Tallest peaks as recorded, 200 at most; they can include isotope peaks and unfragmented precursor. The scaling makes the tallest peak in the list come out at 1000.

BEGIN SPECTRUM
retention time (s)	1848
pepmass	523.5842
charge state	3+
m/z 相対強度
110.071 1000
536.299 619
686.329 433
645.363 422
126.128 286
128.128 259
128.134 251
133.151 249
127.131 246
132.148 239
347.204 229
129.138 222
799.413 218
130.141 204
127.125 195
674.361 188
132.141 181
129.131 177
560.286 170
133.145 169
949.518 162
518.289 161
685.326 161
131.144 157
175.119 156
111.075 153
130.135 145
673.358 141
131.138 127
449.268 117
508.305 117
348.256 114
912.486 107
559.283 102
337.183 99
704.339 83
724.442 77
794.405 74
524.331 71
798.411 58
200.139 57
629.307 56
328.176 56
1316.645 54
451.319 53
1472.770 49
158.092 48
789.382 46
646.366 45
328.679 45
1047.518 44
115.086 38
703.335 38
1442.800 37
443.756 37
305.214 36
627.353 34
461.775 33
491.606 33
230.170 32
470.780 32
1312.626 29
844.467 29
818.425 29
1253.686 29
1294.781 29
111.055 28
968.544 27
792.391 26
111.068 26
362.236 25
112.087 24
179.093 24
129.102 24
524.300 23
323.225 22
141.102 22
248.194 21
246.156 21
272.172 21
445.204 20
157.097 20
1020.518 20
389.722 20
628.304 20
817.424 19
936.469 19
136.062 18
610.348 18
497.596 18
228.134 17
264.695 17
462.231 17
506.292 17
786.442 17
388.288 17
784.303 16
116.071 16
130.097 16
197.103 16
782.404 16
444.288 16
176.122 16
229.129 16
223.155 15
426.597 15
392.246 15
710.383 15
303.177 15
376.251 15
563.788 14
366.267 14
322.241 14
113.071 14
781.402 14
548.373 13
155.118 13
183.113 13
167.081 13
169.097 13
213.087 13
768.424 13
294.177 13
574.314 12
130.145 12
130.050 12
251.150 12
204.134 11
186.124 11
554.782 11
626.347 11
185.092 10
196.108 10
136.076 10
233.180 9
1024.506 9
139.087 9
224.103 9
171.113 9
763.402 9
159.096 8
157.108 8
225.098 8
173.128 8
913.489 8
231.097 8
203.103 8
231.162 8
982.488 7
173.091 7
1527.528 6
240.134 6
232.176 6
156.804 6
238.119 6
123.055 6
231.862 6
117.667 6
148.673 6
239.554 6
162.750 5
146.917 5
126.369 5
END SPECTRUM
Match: [+304.2071]-GSSHLGS[+79.9663]PDTAR
Probability correct: 99%
Modifications: a TMTpro tag on the N-terminus and phosphorylation on S7 | Chemical formula: C55[13C]7H103N18[15N]2O25P | Intensity explained: 68% | Taxon: Rattus norvegicus | Precursor neutral mass: 1567.731 Da | Stretches of unproven order: G6-S7
Fragment matches: 110.071 = imm. H; 111.075 = imm. H+i; 112.087 = imm. R-NH3; 126.128 = reporter; 127.125 = reporter; 127.131 = reporter; 128.128 = reporter; 128.134 = reporter; 129.131 = reporter; 129.138 = reporter; 130.135 = reporter; 130.141 = reporter; 130.145 = reporter; 131.138 = reporter; 131.144 = reporter; 132.141 = reporter; 132.148 = reporter; 133.145 = reporter; 133.151 = reporter; 157.108 = y1-H2O; 158.092 = y1-NH3; 159.096 = y1-NH3+i; 171.113 = LG internal; 173.091 = TA internal; 175.119 = y1; 176.122 = y1+i; 185.092 = PD-CO internal; 197.103 = SH-CO internal; 213.087 = PD internal; 223.155 = HL-CO internal; 225.098 = SH internal; 229.129 = y2-NH3; 246.156 = y2; 251.150 = HL internal; 305.214 = tag ion; 328.176 = b4-H2O^2; 328.679 = b4-H2O^2+i; 337.183 = b4^2; 347.204 = y3; 362.236 = b1; 445.204 = y4-NH3; 449.268 = b2; 462.231 = y4; 508.305 = a3; 518.289 = b3-H2O; 536.299 = b3; 559.283 = y5; 628.304 = y6-H3PO4; 645.363 = a4; 646.366 = a4+i; 673.358 = b4; 685.326 = y7-H3PO4; 768.424 = b5-H2O; 786.442 = b5; 798.411 = y8-H3PO4; 912.486 = b7-H3PO4; 913.489 = b7-H3PO4+i

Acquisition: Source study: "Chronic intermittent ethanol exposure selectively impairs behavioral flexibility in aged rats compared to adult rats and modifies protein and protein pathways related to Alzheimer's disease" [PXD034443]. The sample was taken from Rattus norvegicus. Sample details: material: hippocampus; time: aged (70 weeks old at start); extract: phosphopeptide enrichment; tmt mix: ethanol gavage and water gavage rats; fraction: 4. The digesting enzyme was trypsin. The experiment used Q Exactive HF as its mass spectrometer.